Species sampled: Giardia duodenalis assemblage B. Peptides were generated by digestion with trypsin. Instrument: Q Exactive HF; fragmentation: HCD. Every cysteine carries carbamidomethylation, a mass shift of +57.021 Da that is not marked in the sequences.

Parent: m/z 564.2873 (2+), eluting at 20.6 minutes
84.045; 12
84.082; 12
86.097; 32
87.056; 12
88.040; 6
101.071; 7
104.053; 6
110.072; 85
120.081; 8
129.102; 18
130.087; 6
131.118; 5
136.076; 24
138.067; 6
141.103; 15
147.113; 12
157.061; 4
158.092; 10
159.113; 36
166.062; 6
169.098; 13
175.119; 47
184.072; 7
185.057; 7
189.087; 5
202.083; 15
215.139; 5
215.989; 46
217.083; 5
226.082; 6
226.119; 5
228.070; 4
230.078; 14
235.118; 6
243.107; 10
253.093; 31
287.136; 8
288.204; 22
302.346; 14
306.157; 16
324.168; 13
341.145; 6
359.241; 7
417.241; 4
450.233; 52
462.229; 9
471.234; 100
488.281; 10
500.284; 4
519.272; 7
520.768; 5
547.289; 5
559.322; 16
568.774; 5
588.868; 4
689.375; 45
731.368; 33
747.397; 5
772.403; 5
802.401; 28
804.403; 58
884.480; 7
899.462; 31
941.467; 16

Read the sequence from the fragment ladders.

From precursor m/z 564.2873 and charge 2+, the neutral mass comes to 1126.560 Da.

y series, C-terminal end first, starting from the mass of water plus a proton (19.018):
y1 175.119: +156.101 = R
y2 288.204: +113.085 = L/I
y3 359.241: +71.037 = A
y4 519.272: +160.031 = C(+57.02)
y6 689.375: +170.103 = tentatively A + V, or G + L/I, order unknown
y7 804.403: +115.028 = D
y8 941.467: +137.064 = H
Subtract the last y ion from the whole peptide (MH+): 186.10 = tentatively S + V, order unknown

Combined: <186.10>HD<170.103>CALR. These steps give only the mass of each gap. Each L may be isoleucine.

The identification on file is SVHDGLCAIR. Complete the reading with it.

Gap 186.10 -> SV (186.100)
Gap 170.103 -> GL (170.106)
Total: 1126.555 Da calculated, 1126.560 Da from the precursor.

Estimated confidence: secure
Peak identities:
| m/z | ion |
|---|---|
| 471.234 | y(8)^2 |
| 110.072 | imm H |
| 804.403 | y(7) |
| 175.119 | y(1) |
| 689.375 | y(6) |
| 159.113 | a(2) |
| 86.097 | imm L/I |
| 253.093 | internal-HD |
| 288.204 | y(2) |
| 941.467 | y(8) |
| 306.157 | b(3)-18 |
| 169.098 | b(2)-18 |
| 324.168 | b(3) |
| 158.092 | y(1)-17 |
| 462.229 | y(8)-18^2 |
| 359.241 | y(3) |
| 519.272 | y(4) |
| 88.040 | imm D |
| 520.768 | y(9)^2 |
Probably co-isolated: NDPAGDAEALR [z=2] - b(2) 230.078, y(4) 488.281, y(5) 559.322, y(7) 731.368, y(8) 802.401, y(9) 899.462